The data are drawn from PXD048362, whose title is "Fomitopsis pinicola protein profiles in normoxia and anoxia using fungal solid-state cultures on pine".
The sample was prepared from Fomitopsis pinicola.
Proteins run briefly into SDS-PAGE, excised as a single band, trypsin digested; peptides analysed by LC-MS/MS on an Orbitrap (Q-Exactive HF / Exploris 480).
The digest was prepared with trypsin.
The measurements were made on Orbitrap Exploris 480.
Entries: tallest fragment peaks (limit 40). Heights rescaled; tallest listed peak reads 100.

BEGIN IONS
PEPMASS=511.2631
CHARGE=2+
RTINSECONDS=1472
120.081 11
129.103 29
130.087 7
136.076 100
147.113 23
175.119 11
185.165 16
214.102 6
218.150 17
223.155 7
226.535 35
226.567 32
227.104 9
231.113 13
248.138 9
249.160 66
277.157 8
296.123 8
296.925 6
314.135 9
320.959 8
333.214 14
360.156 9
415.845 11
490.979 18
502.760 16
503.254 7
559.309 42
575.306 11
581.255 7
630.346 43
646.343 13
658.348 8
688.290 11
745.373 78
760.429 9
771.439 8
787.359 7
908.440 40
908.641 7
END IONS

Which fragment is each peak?
147.113 -> y1 +K; 333.214 -> y3 +SV; 559.309 -> y5 +PE; 630.346 -> y6 +A; 745.373 -> y7 +D; 908.440 -> y8 +Y; 277.157 -> b2 +IY; 129.103 -> y1-H2O; 130.087 -> y1-NH3; 249.160 -> a2; 227.104 -> int(PE); 296.123 -> int(PES-H2O); 314.135 -> int(PES); 136.076 -> immonium Y

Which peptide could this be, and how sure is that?
IYDAPESVK
Estimated probability: 99%

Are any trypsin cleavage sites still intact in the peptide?
No.

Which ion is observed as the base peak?
mz=136.076; ion=immonium Y; description=the immonium ion of tyrosine

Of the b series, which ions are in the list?
b2.

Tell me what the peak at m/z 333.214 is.
m/z 333.214 is labelled y3, which refers to the last 3 residues (SVK), charge 1+.